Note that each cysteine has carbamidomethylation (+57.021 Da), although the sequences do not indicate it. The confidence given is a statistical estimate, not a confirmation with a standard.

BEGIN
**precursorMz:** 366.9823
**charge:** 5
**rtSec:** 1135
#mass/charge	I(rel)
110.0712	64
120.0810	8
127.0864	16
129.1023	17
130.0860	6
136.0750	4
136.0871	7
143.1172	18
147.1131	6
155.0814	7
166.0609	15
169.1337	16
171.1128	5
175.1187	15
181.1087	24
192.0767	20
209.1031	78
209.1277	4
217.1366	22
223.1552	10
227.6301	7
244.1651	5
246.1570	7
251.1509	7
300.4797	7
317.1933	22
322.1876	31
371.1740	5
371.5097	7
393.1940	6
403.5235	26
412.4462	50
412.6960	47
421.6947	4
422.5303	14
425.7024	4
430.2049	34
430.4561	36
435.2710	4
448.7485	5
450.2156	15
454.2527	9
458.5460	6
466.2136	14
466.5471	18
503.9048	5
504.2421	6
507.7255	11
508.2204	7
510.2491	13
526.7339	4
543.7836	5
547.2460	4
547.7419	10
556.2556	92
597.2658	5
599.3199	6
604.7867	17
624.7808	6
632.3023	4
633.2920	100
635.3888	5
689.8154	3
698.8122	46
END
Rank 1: IAHIMGPPDRCEHAAR (near certain, 99%)
Chemical formula: C76H123N27O22S2
Calculated monoisotopic mass: 1829.8777 Da
Precursor mass error: -1.4 ppm
Intensity explained: 64%
Neutral mass: 1829.875 Da
Peak assignments: 633.2920 -> y11^2; 556.2556 -> y9^2; 209.1031 -> AH internal; 110.0712 -> H immonium; 698.8122 -> y12^2; 322.1876 -> b3; 403.5235 -> y10^3; 181.1087 -> AH-CO internal; 317.1933 -> y3; 466.5471 -> y12^3+i; 604.7867 -> y10^2; 127.0864 -> GP-CO internal; 450.2156 -> y7^2; 175.1187 -> y1; 466.2136 -> y12^3; 422.5303 -> y11^3; 507.7255 -> y8^2; 223.1552 -> HI-CO internal; 547.7419 -> y9-NH3^2; 454.2527 -> y4; 155.0814 -> GP internal; 227.6301 -> y4^2; 246.1570 -> y2; 251.1509 -> HI internal; 300.4797 -> y7^3; 371.5097 -> y9^3+i; 504.2421 -> y13^3+i; 624.7808 -> y11-NH3^2; 371.1740 -> y9^3; 503.9048 -> y13^3; 547.2460 -> y9-H2O^2; 435.2710 -> b4; 689.8154 -> y12-H2O^2

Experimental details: The study's record names Homo sapiens and Mus musculus. The digestion used trypsin. Fragmentation = HCD.